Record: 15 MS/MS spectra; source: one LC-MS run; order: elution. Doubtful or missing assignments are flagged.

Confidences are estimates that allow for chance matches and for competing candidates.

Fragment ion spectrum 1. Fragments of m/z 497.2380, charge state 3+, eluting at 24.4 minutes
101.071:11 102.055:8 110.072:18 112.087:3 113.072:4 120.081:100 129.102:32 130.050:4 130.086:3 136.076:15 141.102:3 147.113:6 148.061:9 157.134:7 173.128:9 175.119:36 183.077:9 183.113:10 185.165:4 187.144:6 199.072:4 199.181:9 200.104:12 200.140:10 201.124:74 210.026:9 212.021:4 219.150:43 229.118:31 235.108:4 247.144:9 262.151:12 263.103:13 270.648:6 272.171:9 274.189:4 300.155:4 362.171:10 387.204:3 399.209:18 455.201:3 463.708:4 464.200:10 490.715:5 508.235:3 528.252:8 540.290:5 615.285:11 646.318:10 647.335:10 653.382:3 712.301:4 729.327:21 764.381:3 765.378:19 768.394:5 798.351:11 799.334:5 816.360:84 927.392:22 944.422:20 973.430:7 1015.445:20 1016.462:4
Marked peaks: 101.071 is Q immonium | 102.055 is E immonium | 110.072 is H immonium | 112.087 is R-NH3 immonium | 120.081 is F immonium | 175.119 is y_1 | 200.104 is internal-AQ | 201.124 is internal-DL-CO | 219.150 is a_2 | 229.118 is internal-DL | 235.108 is internal-FD-CO | 247.144 is b_2 | 262.151 is y_2 | 263.103 is internal-FD | 300.155 is internal-DLA | 362.171 is b_3 | 399.209 is y_3 | 463.708 is y_8-H2O++ | 464.200 is y_8-NH3++ | 508.235 is y_9++ | 528.252 is y_4 | 615.285 is y_5 | 712.301 is y_6-NH3 | 729.327 is y_6 | 798.351 is y_7-H2O | 799.334 is y_7-NH3 | 816.360 is y_7 | 927.392 is y_8-NH3 | 944.422 is y_8 | 1015.445 is y_9
First choice: VFDLAQSNSEHSR
Chance of being right: 99%
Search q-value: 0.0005 | Peptide ends: one end was not made by the enzyme

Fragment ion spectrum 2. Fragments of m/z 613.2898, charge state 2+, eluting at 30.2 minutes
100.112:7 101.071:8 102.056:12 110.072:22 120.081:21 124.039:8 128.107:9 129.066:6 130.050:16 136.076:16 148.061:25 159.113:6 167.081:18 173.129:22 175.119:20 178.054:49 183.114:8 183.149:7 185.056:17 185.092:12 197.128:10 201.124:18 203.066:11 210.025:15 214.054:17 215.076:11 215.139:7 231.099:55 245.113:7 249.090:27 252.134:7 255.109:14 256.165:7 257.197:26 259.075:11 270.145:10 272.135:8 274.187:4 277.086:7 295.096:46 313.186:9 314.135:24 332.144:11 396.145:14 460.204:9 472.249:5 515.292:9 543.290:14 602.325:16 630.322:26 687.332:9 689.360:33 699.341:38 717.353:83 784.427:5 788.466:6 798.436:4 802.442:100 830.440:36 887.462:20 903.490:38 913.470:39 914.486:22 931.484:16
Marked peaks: 102.056 is E immonium | 130.050 is y_1-H2O | 148.061 is y_1 | 231.099 is y_2-CH4SO | 255.109 is b_2-NH3 | 272.135 is b_2 | 277.086 is y_2-H2O | 295.096 is y_2 | 332.144 is y_3-CH4SO | 396.145 is y_3 | 472.249 is b_4 | 515.292 is a_5 | 543.290 is b_5 | 602.325 is a_6 | 630.322 is b_6 | 689.360 is a_7 | 699.341 is b_7-H2O | 717.353 is b_7 | 802.442 is a_8 | 830.440 is b_8 | 903.490 is a_9 | 913.470 is b_9-H2O | 931.484 is b_9
First choice: DRLSASSLTM[Oxidation]E
Chance of being right: 99%
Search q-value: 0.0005 | Peptide ends: one end was not made by the enzyme

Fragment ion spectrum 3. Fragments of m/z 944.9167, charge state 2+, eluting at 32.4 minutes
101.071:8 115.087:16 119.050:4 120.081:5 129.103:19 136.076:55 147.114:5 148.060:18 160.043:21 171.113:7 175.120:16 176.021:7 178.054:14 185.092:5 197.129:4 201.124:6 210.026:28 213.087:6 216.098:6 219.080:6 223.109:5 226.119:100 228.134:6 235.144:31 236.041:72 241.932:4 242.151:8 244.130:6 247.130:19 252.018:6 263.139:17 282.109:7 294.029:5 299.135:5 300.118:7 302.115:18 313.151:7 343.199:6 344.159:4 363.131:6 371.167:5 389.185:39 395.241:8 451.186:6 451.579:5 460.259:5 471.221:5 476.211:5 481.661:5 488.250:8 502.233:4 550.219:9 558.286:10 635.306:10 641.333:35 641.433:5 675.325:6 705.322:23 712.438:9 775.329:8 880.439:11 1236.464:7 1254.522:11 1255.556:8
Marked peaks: 101.071 is Q immonium | 136.076 is Y immonium | 148.060 is y_1 | 216.098 is internal-SGA | 226.119 is b_2-H2O | 244.130 is b_2 | 247.130 is y_2 | 282.109 is internal-PDS-H2O | 300.118 is internal-PDS | 313.151 is internal-SPQ | 343.199 is b_3 | 363.131 is internal-SGAM[Oxidation] | 389.185 is internal-PQY | 476.211 is internal-YSPQ | 488.250 is internal-PQYV | 550.219 is internal-PDSYS | 558.286 is b_6 | 635.306 is y_5 | 705.322 is b_7 | 1254.522 is b_12
First choice: KDVSGAM[Oxidation]PDSYSPQYVE
Chance of being right: 80%

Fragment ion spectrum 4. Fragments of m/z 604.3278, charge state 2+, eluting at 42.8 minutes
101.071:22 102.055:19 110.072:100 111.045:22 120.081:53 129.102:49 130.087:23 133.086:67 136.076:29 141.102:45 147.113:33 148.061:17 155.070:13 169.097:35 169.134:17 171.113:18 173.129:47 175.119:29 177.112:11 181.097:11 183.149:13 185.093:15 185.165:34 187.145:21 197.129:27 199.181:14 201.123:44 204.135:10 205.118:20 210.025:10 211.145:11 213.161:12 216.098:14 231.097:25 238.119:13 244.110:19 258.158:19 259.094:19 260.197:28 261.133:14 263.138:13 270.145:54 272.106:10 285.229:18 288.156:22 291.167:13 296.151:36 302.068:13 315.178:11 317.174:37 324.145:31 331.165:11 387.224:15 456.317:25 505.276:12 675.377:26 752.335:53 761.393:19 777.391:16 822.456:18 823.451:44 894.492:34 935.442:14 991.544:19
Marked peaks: 102.055 is E immonium | 110.072 is H immonium | 129.102 is y_1-H2O | 130.087 is y_1-NH3 | 147.113 is y_1 | 260.197 is y_2 | 296.151 is a_2 | 324.145 is b_2 | 456.317 is y_4 | 752.335 is b_6
First choice: HWGLEEPVLK
Chance of being right: 55%

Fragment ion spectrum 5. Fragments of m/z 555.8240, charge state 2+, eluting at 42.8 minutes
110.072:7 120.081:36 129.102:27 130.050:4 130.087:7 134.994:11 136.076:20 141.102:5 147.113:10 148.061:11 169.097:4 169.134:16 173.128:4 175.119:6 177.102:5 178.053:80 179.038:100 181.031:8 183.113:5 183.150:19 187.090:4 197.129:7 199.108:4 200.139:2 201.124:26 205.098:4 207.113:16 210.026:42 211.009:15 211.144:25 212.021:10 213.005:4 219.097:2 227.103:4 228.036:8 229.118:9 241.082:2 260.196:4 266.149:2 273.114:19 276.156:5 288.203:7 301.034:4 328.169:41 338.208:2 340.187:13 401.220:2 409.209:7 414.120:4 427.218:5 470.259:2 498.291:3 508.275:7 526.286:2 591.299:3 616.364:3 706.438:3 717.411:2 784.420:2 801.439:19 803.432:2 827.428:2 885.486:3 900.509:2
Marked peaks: 130.050 is y_1-H2O | 148.061 is y_1 | 183.150 is a_2 | 211.144 is b_2 | 276.156 is y_2 | 401.220 is y_7++ | 591.299 is y_5 | 784.420 is y_7-NH3 | 801.439 is y_7 | 900.509 is y_8
First choice: LPVPLESVKE
Chance of being right: 65%

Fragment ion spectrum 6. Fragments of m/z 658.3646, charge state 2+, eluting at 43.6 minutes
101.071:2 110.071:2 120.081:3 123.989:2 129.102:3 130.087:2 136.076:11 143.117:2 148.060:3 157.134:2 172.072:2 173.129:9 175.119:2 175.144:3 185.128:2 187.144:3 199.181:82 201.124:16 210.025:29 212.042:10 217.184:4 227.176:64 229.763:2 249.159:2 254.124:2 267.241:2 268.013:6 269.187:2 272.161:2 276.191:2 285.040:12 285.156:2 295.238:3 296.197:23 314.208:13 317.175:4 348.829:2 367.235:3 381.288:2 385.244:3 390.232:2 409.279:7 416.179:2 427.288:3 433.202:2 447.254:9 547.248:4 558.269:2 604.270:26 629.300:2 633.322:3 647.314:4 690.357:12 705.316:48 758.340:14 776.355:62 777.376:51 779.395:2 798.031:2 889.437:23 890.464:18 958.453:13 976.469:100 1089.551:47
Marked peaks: 148.060 is y_1 | 157.134 is internal-LA-CO | 172.072 is internal-GN | 173.129 is internal-IS-CO | 185.128 is internal-LA | 199.181 is a_2 | 201.124 is internal-IS | 227.176 is b_2 | 272.161 is internal-SLA | 296.197 is internal-LIS-H2O | 314.208 is internal-LIS | 385.244 is internal-ISLA | 409.279 is b_4-H2O | 416.179 is y_3-NH3 | 427.288 is b_4 | 433.202 is y_3 | 547.248 is y_4 | 604.270 is y_5 | 705.316 is y_6 | 758.340 is y_7-H2O | 776.355 is y_7 | 889.437 is y_8 | 958.453 is y_9-H2O | 976.469 is y_9 | 1089.551 is y_10
First choice: ILISLATGNREE
Chance of being right: 99%
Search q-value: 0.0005 | Peptide ends: one end was not made by the enzyme

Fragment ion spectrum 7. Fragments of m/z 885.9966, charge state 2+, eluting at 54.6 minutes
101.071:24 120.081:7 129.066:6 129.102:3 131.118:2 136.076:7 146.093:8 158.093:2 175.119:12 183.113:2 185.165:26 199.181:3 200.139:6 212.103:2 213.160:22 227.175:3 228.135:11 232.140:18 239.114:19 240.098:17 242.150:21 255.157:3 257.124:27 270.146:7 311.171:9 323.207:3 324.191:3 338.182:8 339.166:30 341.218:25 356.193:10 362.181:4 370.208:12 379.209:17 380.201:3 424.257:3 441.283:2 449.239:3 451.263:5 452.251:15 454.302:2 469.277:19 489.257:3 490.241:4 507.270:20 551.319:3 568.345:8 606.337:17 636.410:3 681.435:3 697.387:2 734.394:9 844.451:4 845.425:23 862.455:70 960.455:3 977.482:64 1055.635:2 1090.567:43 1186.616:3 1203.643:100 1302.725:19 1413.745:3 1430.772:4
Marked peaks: 101.071 is Q immonium | 120.081 is F immonium | 158.093 is y_1-NH3 | 175.119 is y_1 | 185.165 is a_2 | 199.181 is internal-LL-CO | 200.139 is internal-QV-CO | 213.160 is b_2 | 227.175 is internal-LL | 228.135 is internal-QV | 232.140 is y_2 | 242.150 is internal-LQ | 257.124 is internal-QQ | 323.207 is b_3-H2O | 324.191 is b_3-NH3 | 341.218 is b_3 | 356.193 is internal-QQV | 362.181 is y_3-NH3 | 370.208 is internal-LQQ | 379.209 is y_3 | 441.283 is a_4 | 451.263 is b_4-H2O | 452.251 is b_4-NH3 | 454.302 is internal-QVLL | 469.277 is b_4 | 489.257 is y_4-H2O | 490.241 is y_4-NH3 | 507.270 is y_4 | 551.319 is b_5-NH3 | 568.345 is b_5 | 606.337 is y_5 | 681.435 is b_6 | 734.394 is y_6 | 845.425 is y_7-NH3 | 862.455 is y_7 | 960.455 is y_8-NH3 | 977.482 is y_8 | 1090.567 is y_9 | 1186.616 is y_10-NH3 | 1203.643 is y_10 | 1302.725 is y_11 | 1413.745 is y_12-NH3 | 1430.772 is y_12
First choice: VLQQVLLDQQVQFGR
Chance of being right: 99%
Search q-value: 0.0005 | Peptide ends: one end was not made by the enzyme

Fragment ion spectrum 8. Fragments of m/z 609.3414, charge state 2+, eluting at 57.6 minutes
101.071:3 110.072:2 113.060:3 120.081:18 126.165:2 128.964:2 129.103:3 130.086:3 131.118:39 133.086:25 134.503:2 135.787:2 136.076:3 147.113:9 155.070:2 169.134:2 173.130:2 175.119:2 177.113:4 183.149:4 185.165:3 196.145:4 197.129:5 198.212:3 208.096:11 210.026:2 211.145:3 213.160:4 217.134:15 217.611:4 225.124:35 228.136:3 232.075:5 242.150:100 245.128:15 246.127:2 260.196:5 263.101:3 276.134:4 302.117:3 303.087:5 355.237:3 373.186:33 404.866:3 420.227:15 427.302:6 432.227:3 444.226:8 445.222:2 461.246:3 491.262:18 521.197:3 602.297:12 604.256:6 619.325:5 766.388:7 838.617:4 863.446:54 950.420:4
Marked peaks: 101.071 is Q immonium | 120.081 is F immonium | 129.103 is y_1-H2O | 130.086 is y_1-NH3 | 147.113 is y_1 | 183.149 is internal-LP-CO | 211.145 is internal-LP | 217.134 is internal-PF-CO | 225.124 is b_2-NH3 | 232.075 is internal-AC[Carbamidomethyl] | 242.150 is b_2 | 245.128 is internal-PF | 260.196 is y_2 | 276.134 is internal-FQ | 355.237 is b_3 | 373.186 is internal-PFQ | 420.227 is y_3 | 432.227 is y_7++ | 444.226 is internal-PFQA | 491.262 is y_4 | 602.297 is y_5-NH3 | 604.256 is internal-PFQAC[Carbamidomethyl] | 619.325 is y_5 | 766.388 is y_6 | 863.446 is y_7
First choice: LQLPFQAC[Carbamidomethyl]LK
Chance of being right: 99%
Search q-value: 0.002 | Peptide ends: one end was not made by the enzyme

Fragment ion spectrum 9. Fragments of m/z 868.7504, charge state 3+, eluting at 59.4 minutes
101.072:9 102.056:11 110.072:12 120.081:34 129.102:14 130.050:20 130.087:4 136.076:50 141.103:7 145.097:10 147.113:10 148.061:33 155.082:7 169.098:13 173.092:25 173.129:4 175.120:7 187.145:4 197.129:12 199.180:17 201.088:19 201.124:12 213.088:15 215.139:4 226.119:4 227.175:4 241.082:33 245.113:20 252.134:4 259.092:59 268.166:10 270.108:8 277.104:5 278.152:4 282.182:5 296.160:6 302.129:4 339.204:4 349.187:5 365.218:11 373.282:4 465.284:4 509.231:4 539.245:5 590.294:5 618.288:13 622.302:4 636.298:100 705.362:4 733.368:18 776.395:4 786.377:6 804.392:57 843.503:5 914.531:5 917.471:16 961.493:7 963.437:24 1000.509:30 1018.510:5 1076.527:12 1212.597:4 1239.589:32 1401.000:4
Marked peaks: 101.072 is Q immonium | 102.056 is E immonium | 120.081 is F immonium | 130.050 is y_1-H2O | 136.076 is Y immonium | 148.061 is y_1 | 226.119 is internal-AGP | 259.092 is y_2-H2O | 270.108 is internal-GPD | 277.104 is y_2 | 282.182 is internal-PAL | 296.160 is b_5++ | 539.245 is internal-PTAGPD | 963.437 is b_8 | 1076.527 is b_9 | 1239.589 is b_10
First choice: KSDLFQEDLYPPTAGPDPALTAEE
Chance of being right: 90%
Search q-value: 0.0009 | Peptide ends: one end was not made by the enzyme

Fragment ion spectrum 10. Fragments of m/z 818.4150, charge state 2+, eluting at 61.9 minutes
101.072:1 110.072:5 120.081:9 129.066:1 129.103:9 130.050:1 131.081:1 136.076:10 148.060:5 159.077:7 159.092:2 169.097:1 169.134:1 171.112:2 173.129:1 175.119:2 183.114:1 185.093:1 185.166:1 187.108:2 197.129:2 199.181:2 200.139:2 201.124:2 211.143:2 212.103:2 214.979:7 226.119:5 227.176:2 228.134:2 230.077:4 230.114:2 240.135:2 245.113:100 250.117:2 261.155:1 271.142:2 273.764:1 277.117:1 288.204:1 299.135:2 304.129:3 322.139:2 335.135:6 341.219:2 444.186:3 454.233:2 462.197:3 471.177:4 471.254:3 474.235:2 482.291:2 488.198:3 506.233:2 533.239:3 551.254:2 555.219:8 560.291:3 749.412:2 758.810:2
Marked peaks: 130.050 is y_1-H2O | 131.081 is a_2 | 136.076 is Y immonium | 148.060 is y_1 | 159.077 is b_2 | 169.097 is internal-SV-H2O | 171.112 is internal-LG | 173.129 is internal-SI-CO | 183.114 is internal-SI-H2O | 187.108 is internal-SV | 200.139 is internal-NL-CO | 201.124 is internal-SI | 211.143 is internal-LP | 212.103 is b_3-H2O | 228.134 is internal-NL | 230.114 is b_3 | 245.113 is y_2 | 271.142 is internal-VGN | 299.135 is b_4-H2O | 304.129 is internal-ASY-H2O | 322.139 is internal-ASY | 454.233 is y_4-H2O | 462.197 is b_5-H2O | 533.239 is b_6-H2O
First choice: SAASYALGSISVGNLPE
Chance of being right: 65%

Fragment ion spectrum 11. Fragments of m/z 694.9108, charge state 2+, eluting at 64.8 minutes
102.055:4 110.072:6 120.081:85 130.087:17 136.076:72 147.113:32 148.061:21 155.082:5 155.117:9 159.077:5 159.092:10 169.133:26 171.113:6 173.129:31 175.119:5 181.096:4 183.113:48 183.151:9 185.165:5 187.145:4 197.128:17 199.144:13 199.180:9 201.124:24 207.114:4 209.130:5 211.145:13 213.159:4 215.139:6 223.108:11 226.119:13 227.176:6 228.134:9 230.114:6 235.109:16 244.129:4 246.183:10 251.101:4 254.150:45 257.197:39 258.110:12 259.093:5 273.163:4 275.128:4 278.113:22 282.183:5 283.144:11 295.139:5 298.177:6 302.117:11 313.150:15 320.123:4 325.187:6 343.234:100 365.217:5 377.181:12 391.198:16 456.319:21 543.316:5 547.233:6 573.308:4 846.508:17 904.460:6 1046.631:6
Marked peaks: 130.087 is y_1-NH3 | 136.076 is Y immonium | 147.113 is y_1 | 159.077 is internal-SA | 169.133 is internal-PV-CO | 173.129 is a_2 | 183.113 is b_2-H2O | 183.151 is internal-LP-CO | 197.128 is internal-PV | 199.180 is internal-LL-CO | 201.124 is b_2 | 211.145 is internal-LP | 226.119 is internal-AAT-H2O | 227.176 is internal-LL | 228.134 is internal-NL | 230.114 is internal-SAA | 244.129 is internal-AAT | 246.183 is y_2 | 254.150 is b_3-H2O | 278.113 is internal-YN | 325.187 is b_4-H2O | 343.234 is y_3 | 377.181 is internal-VYN | 391.198 is internal-YNL | 456.319 is y_4 | 543.316 is b_6 | 846.508 is y_7 | 1046.631 is y_9
First choice: LSAATVYNLLPVK
Chance of being right: 99%
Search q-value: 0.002 | Peptide ends: one end was not made by the enzyme

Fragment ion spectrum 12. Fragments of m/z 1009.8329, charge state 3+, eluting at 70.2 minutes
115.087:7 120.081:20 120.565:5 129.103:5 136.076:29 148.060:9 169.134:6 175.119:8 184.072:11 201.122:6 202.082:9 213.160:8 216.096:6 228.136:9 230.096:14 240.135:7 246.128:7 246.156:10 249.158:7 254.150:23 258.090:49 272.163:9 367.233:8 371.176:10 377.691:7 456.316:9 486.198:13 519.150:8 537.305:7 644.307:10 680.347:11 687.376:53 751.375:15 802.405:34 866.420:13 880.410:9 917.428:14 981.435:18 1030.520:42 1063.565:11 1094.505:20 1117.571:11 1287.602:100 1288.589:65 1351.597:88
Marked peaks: 136.076 is Y immonium | 175.119 is y_1 | 216.096 is internal-SGA | 246.156 is y_2 | 254.150 is b_3-H2O | 272.163 is b_3 | 367.233 is b_4-H2O | 371.176 is internal-PC[Carbamidomethyl]L | 486.198 is internal-PC[Carbamidomethyl]LD | 680.347 is y_6 | 687.376 is y_7-CH4SO | 751.375 is y_7 | 802.405 is y_8-CH4SO | 866.420 is y_8 | 917.428 is y_9-CH4SO | 981.435 is y_9 | 1030.520 is y_10-CH4SO | 1063.565 is b_10 | 1094.505 is y_10 | 1287.602 is y_12-CH4SO | 1351.597 is y_12
First choice: LGTLVTTYVDAINSGAVPC[Carbamidomethyl]LDDAM[Oxidation]TSVAR with an M+1 precursor
Chance of being right: 90%
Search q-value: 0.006

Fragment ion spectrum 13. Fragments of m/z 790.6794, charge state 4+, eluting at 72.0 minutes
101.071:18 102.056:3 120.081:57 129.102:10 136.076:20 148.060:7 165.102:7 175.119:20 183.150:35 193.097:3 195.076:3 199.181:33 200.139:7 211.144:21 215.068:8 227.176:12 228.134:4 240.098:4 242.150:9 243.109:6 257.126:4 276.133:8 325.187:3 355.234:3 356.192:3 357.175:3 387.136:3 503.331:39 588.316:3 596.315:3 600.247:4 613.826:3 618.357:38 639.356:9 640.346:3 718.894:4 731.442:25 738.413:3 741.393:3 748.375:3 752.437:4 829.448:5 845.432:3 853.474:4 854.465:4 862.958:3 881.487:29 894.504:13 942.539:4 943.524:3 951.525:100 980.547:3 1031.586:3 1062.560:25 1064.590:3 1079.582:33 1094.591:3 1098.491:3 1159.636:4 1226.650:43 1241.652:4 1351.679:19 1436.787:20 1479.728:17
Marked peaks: 101.071 is Q immonium | 102.056 is E immonium | 120.081 is F immonium | 136.076 is Y immonium | 175.119 is y_1 | 183.150 is internal-PI-CO | 199.181 is a_2 | 200.139 is y_3-NH3++ | 211.144 is internal-PI | 227.176 is b_2 | 228.134 is internal-IN | 242.150 is internal-LQ | 257.126 is internal-QQ | 276.133 is internal-FQ | 325.187 is internal-PIN | 355.234 is b_3 | 357.175 is internal-NLE | 503.331 is y_4 | 613.826 is y_10++ | 618.357 is y_5 | 718.894 is y_12++ | 731.442 is y_6 | 741.393 is b_13++ | 894.504 is y_7 | 951.525 is y_8 | 1062.560 is y_9-NH3 | 1079.582 is y_9 | 1226.650 is y_10 | 1436.787 is y_12
First choice: LLQQM[Oxidation]NVGTRPINLEPIFQGYIDSLKR
Chance of being right: 90%
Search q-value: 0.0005 | Peptide ends: one end was not made by the enzyme

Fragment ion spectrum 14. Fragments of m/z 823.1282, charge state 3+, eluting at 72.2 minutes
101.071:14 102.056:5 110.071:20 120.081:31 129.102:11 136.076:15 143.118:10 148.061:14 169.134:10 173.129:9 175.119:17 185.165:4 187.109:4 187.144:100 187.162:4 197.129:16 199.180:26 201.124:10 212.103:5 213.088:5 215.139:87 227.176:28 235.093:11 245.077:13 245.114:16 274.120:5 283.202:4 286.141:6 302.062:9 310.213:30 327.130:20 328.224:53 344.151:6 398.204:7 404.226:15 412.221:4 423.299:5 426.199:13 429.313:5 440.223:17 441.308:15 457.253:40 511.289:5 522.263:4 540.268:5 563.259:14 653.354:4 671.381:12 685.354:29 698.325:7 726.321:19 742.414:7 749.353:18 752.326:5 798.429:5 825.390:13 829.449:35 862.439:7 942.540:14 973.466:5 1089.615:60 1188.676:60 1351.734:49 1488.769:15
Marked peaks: 110.071 is H immonium | 120.081 is F immonium | 136.076 is Y immonium | 173.129 is internal-LS-CO | 175.119 is y_1 | 187.144 is a_2 | 197.129 is b_2-H2O | 199.180 is internal-II-CO | 201.124 is internal-LS | 212.103 is internal-PN | 213.088 is internal-PD | 215.139 is b_2 | 227.176 is internal-II | 310.213 is b_3-H2O | 327.130 is internal-PDN | 328.224 is b_3 | 423.299 is b_4-H2O | 426.199 is internal-PDNV | 440.223 is y_4-NH3 | 441.308 is b_4 | 457.253 is y_4 | 563.259 is internal-PDNVH | 671.381 is y_6 | 726.321 is internal-PDNVHY | 742.414 is y_7 | 829.449 is y_8 | 942.540 is y_9 | 1089.615 is y_10 | 1188.676 is y_11 | 1351.734 is y_12
First choice: TIILLPDNVHYVFLSATIPNAR
Chance of being right: 99%
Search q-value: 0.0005 | Peptide ends: one end was not made by the enzyme

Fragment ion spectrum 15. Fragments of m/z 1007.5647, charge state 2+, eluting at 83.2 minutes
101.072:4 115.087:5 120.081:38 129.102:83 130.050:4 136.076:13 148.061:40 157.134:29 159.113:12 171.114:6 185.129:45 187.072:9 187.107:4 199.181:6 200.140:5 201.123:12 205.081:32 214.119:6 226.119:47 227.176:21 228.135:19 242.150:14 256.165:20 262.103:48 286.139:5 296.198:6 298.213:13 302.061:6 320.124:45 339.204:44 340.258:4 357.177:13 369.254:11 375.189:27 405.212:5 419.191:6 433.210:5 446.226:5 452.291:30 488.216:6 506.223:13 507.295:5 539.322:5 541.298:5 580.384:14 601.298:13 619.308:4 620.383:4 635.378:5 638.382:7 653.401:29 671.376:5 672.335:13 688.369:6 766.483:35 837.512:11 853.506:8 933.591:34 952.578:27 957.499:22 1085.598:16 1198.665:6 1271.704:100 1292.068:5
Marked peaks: 101.072 is Q immonium | 120.081 is F immonium | 130.050 is y_1-H2O | 148.061 is y_1 | 159.113 is a_2 | 187.072 is y_2-H2O | 187.107 is b_2 | 205.081 is y_2 | 228.135 is internal-IGG | 242.150 is internal-AIG | 256.165 is internal-ALA | 262.103 is y_3 | 286.139 is internal-GDI | 298.213 is internal-IAL | 320.124 is internal-FGD | 339.204 is internal-PQI | 357.177 is y_4-H2O | 375.189 is y_4 | 419.191 is internal-VFGD | 433.210 is internal-FGDI | 446.226 is y_5 | 452.291 is internal-PQIL | 539.322 is internal-PQILS | 541.298 is y_6-H2O | 635.378 is b_6-H2O | 653.401 is b_6 | 766.483 is b_7 | 853.506 is b_8 | 952.578 is b_9 | 1271.704 is b_12
First choice: SVKPQILSVFGDIALAIGGE
Chance of being right: 99%
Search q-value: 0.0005 | Peptide ends: one end was not made by the enzyme

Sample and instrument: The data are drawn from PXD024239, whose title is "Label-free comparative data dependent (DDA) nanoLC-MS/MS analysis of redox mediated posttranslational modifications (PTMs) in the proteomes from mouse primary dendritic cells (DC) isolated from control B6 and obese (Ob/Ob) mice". The sample derives from Mus musculus. The study asks whether obesity and type 2 diabetes-like metabolic conditions increase glycation, glycoxidation and carbonylation of proteins in antigen presenting cells. Dendritic cells were isolated from leptin-deficient Ob/Ob mice and age-matched C57BL/6 controls in biological triplicates, and label-free bottom-up proteomics mapped redox-mediated post-translational modifications. Protease for the digest: trypsin. Instrument of acquisition: Q Exactive HF.